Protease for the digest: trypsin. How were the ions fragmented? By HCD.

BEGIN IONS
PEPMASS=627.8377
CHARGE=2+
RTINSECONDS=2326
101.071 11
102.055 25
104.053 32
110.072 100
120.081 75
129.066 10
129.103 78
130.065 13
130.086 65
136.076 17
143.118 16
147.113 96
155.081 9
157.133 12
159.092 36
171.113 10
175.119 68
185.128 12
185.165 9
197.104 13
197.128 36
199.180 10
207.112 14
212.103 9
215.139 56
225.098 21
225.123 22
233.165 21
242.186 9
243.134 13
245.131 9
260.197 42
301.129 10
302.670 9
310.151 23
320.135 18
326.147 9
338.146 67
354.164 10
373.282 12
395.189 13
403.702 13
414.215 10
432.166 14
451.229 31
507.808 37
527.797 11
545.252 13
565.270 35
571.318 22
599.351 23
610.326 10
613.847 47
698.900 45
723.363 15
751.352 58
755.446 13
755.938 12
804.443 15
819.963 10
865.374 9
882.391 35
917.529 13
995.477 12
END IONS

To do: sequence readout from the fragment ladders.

A neutral mass of 1253.661 Da follows from the precursor at m/z 627.8377 with charge 2+.

y-ion series, C-terminus onward, starting at 19.018 (water plus a proton):
y1 147.113: +128.095 = K
y2 260.197: +113.084 = L/I
y3 373.282: +113.085 = L/I
y 804.443: +431.161 = a stretch that the mass alone does not identify
y 917.529: +113.086 = L/I
Gap between the last y ion and the whole peptide (MH+): 337.14 = a stretch that the mass alone does not identify

Start at 1.007 (a proton) and follow the b series from the N-terminus:
b 338.146: +337.139 = a stretch that the mass alone does not identify
b 451.229: +113.083 = L/I
b 565.270: +114.041 = N
b 751.352: +186.082 = W
b 882.391: +131.039 = M
b 995.477: +113.086 = L/I
Gap between the last b ion and the whole peptide (MH+, less water): 241.18 = a gap that may be K + L/I (this step gives no order)

These singly charged ions give only part of the sequence: [gap 337.139]LNWMLLK. I and L are not distinguished.

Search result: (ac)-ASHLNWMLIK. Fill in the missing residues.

337.139: (ac)-ASH, 337.139 by calculation
Its calculated mass is 1253.659 Da, and the precursor gives 1253.661.

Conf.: firm, 99%
Explained peaks:
- M immonium, 104.053
- H immonium, 110.072
- y1-H2O, 129.103
- y1-NH3, 130.086
- y1, 147.113
- W immonium, 159.092
- int SH-CO, 197.104
- int SH, 225.098
- y2-H2O, 242.186
- int ML, 245.131
- y2, 260.197
- int NW, 301.129
- a3, 310.151
- b3-H2O, 320.135
- b3, 338.146
- y3, 373.282
- int LNW, 414.215
- b4, 451.229
- y8++, 527.797
- int LNWM, 545.252
- b5, 565.270
- y9++, 571.318
- b6, 751.352
- y6, 804.443
- b7-NH3, 865.374
- b7, 882.391
- y7, 917.529
- b8, 995.477